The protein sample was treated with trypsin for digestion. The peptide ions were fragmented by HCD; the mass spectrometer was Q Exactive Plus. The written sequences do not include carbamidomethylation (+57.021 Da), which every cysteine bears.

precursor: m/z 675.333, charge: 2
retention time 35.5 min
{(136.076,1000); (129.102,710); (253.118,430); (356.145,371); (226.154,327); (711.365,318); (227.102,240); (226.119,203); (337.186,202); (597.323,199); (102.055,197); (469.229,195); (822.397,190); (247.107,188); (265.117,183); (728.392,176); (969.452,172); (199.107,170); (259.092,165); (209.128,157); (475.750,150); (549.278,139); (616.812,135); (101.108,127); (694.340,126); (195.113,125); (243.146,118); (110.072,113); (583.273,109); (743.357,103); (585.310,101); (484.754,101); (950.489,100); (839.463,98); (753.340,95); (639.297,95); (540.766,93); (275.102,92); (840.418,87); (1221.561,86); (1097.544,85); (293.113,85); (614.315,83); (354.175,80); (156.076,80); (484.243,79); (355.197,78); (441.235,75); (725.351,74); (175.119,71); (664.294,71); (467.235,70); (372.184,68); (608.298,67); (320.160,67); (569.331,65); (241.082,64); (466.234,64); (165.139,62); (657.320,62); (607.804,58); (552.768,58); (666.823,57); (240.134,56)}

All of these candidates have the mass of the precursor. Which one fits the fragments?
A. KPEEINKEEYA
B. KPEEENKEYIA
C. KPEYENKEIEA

KPEEINKEEYA, option A.

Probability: 99%
Explained peaks: 101.108: a1, 102.055: Imm-E, 136.076: Imm-Y, 199.107: internal PE-CO, 209.128: b2-NH3, 226.154: b2, 227.102: internal PE, 241.082: internal EE-H2O, 243.146: internal NK, 253.118: y2, 259.092: internal EE, 265.117: internal EY-CO, 275.102: internal EY-H2O, 293.113: internal EY, 337.186: b3-H2O, 354.175: internal NKE-H2O, 355.197: b3, 356.145: internal PEE, 372.184: internal NKE, 466.234: b4-H2O, 469.229: internal PEEI, 475.750: b8-H2O(2+), 484.243: b4, 484.754: b8(2+), 540.766: b9-NH3(2+), 549.278: b9(2+), 569.331: a5, 583.273: internal PEEIN, 597.323: b5, 639.297: y5, 666.823: prec-NH3(2+), 694.340: b6-NH3, 711.365: b6, 753.340: y6, 839.463: b7, 950.489: b8-H2O, 1097.544: b9, 1221.561: y10